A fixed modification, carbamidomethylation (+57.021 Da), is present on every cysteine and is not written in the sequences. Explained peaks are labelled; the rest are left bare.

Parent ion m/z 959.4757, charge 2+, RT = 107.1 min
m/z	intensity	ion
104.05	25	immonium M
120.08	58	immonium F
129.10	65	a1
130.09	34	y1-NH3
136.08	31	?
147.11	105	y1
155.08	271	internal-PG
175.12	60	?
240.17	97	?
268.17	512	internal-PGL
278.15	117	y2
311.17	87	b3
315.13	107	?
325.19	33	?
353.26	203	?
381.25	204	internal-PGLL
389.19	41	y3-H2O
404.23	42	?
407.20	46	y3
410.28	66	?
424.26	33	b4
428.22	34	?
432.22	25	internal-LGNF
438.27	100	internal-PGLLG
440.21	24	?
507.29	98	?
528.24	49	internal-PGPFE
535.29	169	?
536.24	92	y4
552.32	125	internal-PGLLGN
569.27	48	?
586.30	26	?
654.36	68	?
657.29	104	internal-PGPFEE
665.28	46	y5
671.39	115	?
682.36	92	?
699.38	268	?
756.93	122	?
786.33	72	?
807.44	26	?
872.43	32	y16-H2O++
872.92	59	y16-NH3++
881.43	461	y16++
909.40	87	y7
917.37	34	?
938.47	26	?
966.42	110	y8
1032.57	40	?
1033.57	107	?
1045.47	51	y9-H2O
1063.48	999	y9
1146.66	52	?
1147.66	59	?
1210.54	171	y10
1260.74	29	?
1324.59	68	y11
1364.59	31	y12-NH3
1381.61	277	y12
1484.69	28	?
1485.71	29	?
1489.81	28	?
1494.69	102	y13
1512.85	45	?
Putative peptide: [Carbamyl]-LPGLLGNFPGPFEEEMK
Assignment confidence: 99%
PTMs: carbamylation on the N-terminus
Chemical formula: C88H132N20O26S
Calculated mass: 1916.9342 Da
Precursor mass error: +1.4 ppm
Share of listed intensity explained: 67%
Cleavages seen: 14 of 16
Protein's organism: Homo sapiens
Observed mass: 1916.937 Da
Order not fixed by the main ion series: P2-G3, P11-F12

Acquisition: The biological source of the sample is Homo sapiens. Conditions of this sample: material: kidney tissue; method: LC-MS/MS, Q Exactive HF. The digestion used trypsin. Acquired with HCD fragmentation.